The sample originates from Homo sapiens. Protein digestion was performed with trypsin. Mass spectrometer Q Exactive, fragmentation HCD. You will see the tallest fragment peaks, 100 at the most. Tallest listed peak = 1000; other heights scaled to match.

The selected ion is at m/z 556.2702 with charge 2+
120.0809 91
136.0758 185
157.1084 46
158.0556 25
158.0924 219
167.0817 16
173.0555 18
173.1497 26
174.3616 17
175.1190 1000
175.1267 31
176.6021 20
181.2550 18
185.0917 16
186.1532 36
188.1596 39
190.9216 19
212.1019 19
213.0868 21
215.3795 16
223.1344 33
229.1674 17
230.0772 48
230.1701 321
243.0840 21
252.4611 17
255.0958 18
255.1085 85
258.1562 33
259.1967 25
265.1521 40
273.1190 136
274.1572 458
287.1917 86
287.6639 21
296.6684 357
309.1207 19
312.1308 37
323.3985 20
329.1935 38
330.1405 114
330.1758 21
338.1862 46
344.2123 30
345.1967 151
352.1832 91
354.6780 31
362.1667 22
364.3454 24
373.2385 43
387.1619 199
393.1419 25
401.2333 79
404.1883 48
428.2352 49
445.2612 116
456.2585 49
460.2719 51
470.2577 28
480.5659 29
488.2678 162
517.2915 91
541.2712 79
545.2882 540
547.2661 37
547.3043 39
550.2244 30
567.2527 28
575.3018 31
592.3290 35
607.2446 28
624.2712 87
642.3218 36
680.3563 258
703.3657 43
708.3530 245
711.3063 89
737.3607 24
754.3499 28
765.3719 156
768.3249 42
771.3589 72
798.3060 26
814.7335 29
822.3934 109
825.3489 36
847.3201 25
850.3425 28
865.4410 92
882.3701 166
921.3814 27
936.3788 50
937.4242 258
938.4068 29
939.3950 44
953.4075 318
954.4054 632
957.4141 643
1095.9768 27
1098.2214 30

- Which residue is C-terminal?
  R, arginine.

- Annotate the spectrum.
  y1 175.1190, y4 404.1883, y5 567.2527, y6 624.2712, y7 711.3063, y8 768.3249, y9 825.3489, b1 287.1917, b2 344.2123, b3 401.2333, b4 488.2678, b5 545.2882, b6 708.3530, b7 765.3719, b8 822.3934, b9 937.4242, y1-H2O 157.1084, y1-NH3 158.0924, y2-NH3 273.1190, y3-NH3 330.1405, y4-NH3 387.1619, y5-NH3 550.2244, y6-NH3 607.2446, b4-H2O 470.2577, a1 259.1967, a3 373.2385, a4 460.2719, a5 517.2915, a6 680.3563, p-H2O^2+ 547.2661, internal GD 173.0555, internal GGD 230.0772, internal YGGD 393.1419, imm(Y) 136.0758, intact tag 230.1701

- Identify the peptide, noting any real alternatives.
  [TMT6plex]-GGGSGYGGDR [99%]

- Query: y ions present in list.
  y1, y4, y5, y6, y7, y8 and y9.

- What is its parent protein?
  TATA-binding protein-associated factor 2N (TAF15, Q92804), residues 536 to 545.